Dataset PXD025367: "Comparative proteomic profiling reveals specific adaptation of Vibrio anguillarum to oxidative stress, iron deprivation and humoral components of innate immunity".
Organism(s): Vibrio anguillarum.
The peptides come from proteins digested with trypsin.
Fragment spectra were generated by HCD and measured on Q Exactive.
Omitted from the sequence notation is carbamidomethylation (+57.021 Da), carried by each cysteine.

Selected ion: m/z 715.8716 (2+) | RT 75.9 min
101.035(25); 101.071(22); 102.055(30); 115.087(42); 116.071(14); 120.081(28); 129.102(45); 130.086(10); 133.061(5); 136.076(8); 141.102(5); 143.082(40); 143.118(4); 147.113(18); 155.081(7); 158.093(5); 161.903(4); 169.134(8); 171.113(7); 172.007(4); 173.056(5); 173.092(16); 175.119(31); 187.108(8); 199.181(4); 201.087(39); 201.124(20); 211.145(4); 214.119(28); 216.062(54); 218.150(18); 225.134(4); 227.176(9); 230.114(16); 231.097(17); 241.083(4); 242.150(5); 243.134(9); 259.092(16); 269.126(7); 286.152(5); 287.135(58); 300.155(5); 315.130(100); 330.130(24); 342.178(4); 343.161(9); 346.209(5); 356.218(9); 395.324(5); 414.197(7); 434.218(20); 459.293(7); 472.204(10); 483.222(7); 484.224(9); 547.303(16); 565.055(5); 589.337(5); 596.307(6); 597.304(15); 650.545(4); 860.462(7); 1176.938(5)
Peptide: [Carbamyl]-VAEEVAELIMQR
ID confidence: uncertain
Could also be: [Carbamyl]-VAEEVAELLMQR - uncertain
Mass alone cannot separate the I and L versions.
Annotation for the leading candidate:
175.119,y1 +R
434.218,y3 +MQ
547.303,y4 +I
860.462,y7 +AEL
143.082,b1 +[Carbamyl]-V
214.119,b2 +A
343.161,b3 +E
472.204,b4 +E
158.093,y1-NH3
286.152,y2-NH3
115.087,a1
300.155,int. EVA
330.130,int. AEE
356.218,int. ELI
101.071,imm Q
102.055,imm E